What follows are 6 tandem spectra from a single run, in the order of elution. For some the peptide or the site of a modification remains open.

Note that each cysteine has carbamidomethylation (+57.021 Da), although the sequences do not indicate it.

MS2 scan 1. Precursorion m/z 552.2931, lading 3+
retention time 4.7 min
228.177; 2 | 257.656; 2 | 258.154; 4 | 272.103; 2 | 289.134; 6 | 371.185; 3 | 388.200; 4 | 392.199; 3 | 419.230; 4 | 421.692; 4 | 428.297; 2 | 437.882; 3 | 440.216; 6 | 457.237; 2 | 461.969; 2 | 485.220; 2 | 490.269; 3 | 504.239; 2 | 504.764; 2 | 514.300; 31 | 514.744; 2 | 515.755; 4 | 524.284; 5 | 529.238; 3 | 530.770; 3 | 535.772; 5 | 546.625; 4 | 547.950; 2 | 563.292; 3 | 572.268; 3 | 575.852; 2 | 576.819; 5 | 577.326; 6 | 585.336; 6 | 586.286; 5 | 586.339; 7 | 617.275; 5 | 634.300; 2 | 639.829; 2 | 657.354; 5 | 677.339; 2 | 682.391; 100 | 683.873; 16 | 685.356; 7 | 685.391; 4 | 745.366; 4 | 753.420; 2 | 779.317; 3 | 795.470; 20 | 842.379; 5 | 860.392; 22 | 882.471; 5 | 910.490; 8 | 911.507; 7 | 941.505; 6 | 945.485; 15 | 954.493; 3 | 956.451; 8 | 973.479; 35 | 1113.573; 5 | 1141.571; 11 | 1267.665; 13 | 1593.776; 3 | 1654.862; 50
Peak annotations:
| m/z | ion |
|---|---|
| 257.656 | y4++ |
| 272.103 | b2-NH3+ |
| 289.134 | b2+ |
| 388.200 | b3+ |
| 421.692 | b7-H2O++ |
| 485.220 | b4-H2O+ |
| 514.300 | y4+ |
| 535.772 | b9++ |
| 546.625 | precursor-NH3+++ |
| 576.819 | y10++ |
| 577.326 | y10++ isotope |
| 585.336 | y5+ |
| 617.275 | b5+ |
| 682.391 | y6+ |
| 683.873 | y12++ |
| 745.366 | b6+ |
| 795.470 | y7+ |
| 842.379 | b7-H2O+ |
| 860.392 | b7+ |
| 910.490 | y8+ |
| 945.485 | a8+ |
| 956.451 | b8-NH3+ |
| 973.479 | b8+ |
| 1113.573 | a10+ |
| 1141.571 | b10+ |
| 1267.665 | y11+ |
| 1654.862 | precursor+ |
Peptide: CKVN(deam)NKDLPAPIER, probability 65%; CKVNN(deam)KDLPAPIER, probability 35%
Positional isomers that this scan does not fully resolve.

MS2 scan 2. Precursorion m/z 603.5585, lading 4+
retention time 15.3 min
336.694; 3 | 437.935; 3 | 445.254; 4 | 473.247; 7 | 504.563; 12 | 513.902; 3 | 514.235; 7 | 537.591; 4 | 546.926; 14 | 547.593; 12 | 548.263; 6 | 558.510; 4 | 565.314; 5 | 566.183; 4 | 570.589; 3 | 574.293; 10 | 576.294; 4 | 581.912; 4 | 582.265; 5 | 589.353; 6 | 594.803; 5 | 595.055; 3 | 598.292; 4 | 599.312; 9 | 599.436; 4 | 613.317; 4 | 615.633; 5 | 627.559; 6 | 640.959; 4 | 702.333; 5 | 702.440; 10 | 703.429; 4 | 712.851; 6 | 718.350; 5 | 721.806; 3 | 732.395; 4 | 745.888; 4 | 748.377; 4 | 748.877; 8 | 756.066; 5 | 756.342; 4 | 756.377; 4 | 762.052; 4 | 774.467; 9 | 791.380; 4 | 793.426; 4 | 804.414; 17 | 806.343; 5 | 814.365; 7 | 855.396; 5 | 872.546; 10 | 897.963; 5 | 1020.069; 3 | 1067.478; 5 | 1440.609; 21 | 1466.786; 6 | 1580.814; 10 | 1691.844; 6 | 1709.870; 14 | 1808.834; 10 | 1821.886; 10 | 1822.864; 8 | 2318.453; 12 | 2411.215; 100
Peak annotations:
| m/z | ion |
|---|---|
| 445.254 | a4+ |
| 473.247 | b4+ |
| 574.293 | b5+ |
| 589.353 | y5+ |
| 599.312 | precursor-NH3++++ |
| 702.440 | y6+ |
| 804.414 | precursor+++ |
| 814.365 | b7-NH3+ |
| 855.396 | b15++ |
| 872.546 | y8+ |
| 1440.609 | b12+ |
| 1466.786 | y13+ |
| 1580.814 | y14+ |
| 1691.844 | y15-H2O+ |
| 1709.870 | y15+ |
| 1822.864 | b16+ |
| 2411.215 | precursor+ |
Peptide: RTQSTQENSLQEVVAIDTLLK and a calcium ion in place of two protons (+37.947 Da), position not fixed by the fragments, probability 40%; none of these, probability 60%

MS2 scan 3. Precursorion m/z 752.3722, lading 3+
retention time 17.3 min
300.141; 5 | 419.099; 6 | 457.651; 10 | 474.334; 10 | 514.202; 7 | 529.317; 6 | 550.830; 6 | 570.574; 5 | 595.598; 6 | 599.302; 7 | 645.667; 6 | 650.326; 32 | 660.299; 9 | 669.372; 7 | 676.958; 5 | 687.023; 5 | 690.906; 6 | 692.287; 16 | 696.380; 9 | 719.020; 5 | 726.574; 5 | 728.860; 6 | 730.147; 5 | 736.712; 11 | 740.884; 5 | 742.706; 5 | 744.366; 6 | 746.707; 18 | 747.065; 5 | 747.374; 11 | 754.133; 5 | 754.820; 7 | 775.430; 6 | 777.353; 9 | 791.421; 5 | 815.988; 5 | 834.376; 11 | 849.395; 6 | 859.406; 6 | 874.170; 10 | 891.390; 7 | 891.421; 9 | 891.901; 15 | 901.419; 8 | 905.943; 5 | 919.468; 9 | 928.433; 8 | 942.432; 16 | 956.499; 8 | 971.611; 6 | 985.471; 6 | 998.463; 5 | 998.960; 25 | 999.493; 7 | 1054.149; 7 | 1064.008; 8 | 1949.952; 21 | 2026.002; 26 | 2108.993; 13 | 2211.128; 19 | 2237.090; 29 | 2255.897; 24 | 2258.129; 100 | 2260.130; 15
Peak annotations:
| m/z | ion |
|---|---|
| 474.334 | y4+ |
| 550.830 | y10++ |
| 746.707 | precursor-NH3+++ |
| 919.468 | y16++ |
| 971.611 | y9+ |
| 2026.002 | y18+ |
| 2108.993 | b19+ |
Peptide: TQSTQENSLQEVVAIDTLLK, carrying a calcium ion in place of two protons (+37.947 Da) at an undetermined site, probability 40%; none of these, probability 60%

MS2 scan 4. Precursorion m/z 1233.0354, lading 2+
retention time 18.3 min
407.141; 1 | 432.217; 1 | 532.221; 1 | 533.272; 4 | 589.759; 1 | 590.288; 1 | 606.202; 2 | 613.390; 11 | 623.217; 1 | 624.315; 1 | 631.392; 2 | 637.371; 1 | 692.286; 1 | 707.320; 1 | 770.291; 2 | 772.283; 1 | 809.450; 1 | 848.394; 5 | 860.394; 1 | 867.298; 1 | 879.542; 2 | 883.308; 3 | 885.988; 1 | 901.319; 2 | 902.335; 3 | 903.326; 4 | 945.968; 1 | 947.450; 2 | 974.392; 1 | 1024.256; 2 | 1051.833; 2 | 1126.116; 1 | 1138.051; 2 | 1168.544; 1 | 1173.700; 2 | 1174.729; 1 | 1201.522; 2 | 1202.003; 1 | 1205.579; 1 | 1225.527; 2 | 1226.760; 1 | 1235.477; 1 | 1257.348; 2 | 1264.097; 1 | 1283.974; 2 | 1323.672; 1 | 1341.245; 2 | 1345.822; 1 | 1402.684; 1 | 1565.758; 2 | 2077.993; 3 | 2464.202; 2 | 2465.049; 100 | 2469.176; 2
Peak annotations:
| m/z | ion |
|---|---|
| 407.141 | b3+ |
| 432.217 | y4+ |
| 533.272 | y5+ |
| 623.217 | b5+ |
| 770.291 | b6+ |
| 848.394 | y7+ |
| 883.308 | b7-H2O+ |
| 901.319 | b7+ |
| 947.450 | y8+ |
| 1205.579 | y10-H2O+ |
| 2465.049 | precursor+ |
Peptide: CM(ox)VTDFMPEDIYVEWTNNGK, probability 90%
PTMs: oxidation on M2; Molecular formula: C107H157N25O36S3; Bond coverage: 8 of 19; Termini: one end was not made by the enzyme

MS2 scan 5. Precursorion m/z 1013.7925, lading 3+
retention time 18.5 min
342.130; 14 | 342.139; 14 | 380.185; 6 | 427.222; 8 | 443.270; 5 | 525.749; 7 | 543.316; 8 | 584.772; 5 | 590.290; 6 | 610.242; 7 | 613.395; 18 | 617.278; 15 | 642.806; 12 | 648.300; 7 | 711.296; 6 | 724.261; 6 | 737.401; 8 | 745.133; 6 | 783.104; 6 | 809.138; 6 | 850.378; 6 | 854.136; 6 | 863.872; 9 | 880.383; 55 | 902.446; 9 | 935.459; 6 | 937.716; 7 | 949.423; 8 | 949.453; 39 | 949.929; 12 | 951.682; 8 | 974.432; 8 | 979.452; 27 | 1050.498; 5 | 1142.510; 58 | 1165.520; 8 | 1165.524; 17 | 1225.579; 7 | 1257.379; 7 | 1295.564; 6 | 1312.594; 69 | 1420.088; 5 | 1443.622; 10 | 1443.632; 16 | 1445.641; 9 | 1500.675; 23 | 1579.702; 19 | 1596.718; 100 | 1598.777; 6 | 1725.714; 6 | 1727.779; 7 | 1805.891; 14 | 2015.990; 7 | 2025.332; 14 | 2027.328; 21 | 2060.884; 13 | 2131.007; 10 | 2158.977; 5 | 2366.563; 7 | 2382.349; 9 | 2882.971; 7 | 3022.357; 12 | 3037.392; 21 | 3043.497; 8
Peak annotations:
| m/z | ion |
|---|---|
| 342.130 | internal PED |
| 543.316 | b5+ |
| 850.378 | b7+ |
| 880.383 | y7+ |
| 949.453 | b8+ |
| 979.452 | y8+ |
| 1050.498 | b9+ |
| 1142.510 | y9+ |
| 1165.524 | b10+ |
| 1295.564 | b11-NH3+ |
| 1312.594 | b11+ |
| 1443.632 | b12+ |
| 1579.702 | y13-NH3+ |
| 1596.718 | y13+ |
| 1727.779 | y14+ |
| 2060.884 | b17+ |
Peptide: QVTLTCM(ox)VTDFMPEDIYVEW(diox)TNNGK, probability 35%; none of these, probability 65%

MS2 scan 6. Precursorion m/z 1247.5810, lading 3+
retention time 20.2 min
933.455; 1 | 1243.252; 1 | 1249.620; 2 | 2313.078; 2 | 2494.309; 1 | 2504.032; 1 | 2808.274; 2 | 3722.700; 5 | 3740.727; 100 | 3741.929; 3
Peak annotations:
| m/z | ion |
|---|---|
| 933.455 | b8+ |
| 2808.274 | y23+ |
| 3740.727 | precursor+ |
Peptide: QVTLTCMVTDFMPEDIYVEWTNN(deam)GKTELNYK, probability 40%; QVTLTCMVTDFMPEDIYVEWTNNGKTELN(deam)YK, probability 5%; QVTLTCMVTDFMPEDIYVEWTN(deam)NGKTELNYK, probability 5%; QVTLTCMVTDFMPEDIYVEWTNNGKTELNYK with an M+1 precursor, probability 5%; none of these, probability 45%
Either deamidation, or the instrument picked a heavier isotope.

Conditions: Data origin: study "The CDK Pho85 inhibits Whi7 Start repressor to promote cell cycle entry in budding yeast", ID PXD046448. The sample comes from Saccharomyces cerevisiae. Anti-HA immunoprecipitation of Whi7-HA, SP3 cleanup, trypsin digestion, TiO2 phosphopeptide enrichment, Evosep One LC, timsTOF Flex ddaPASEF positive mode. Experimental condition: genotype: wild type. Protein cleavage by trypsin.